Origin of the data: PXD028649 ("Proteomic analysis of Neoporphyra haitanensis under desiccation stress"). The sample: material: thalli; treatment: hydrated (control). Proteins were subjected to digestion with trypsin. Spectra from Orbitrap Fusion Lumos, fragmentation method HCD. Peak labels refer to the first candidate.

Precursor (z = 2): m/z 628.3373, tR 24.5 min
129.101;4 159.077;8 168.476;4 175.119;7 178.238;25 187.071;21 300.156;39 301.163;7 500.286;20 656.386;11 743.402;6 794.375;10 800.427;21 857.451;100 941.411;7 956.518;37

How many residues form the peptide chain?
It has 13 residues.

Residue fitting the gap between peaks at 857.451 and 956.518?
The gap is 99.067, which matches valine (V), residue mass 99.068.

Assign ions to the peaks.
175.119 [y1 +R], 500.286 [y4 +PVE], 743.402 [y7 +SGV], 800.427 [y8 +G], 857.451 [y9 +G], 956.518 [y10 +V], 187.071 [b2 +DA], 300.156 [b3 +L], 159.077 [a2]

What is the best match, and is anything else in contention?
DALVGGSGVPVER
Probability: 99%

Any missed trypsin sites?
Zero.

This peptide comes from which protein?
Uncharacterized protein (I4F81_004899, A0ACC3BX61, Pyropia yezoensis), residues 413 to 425.

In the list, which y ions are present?
y1, y4, y7, y8, y9 and y10.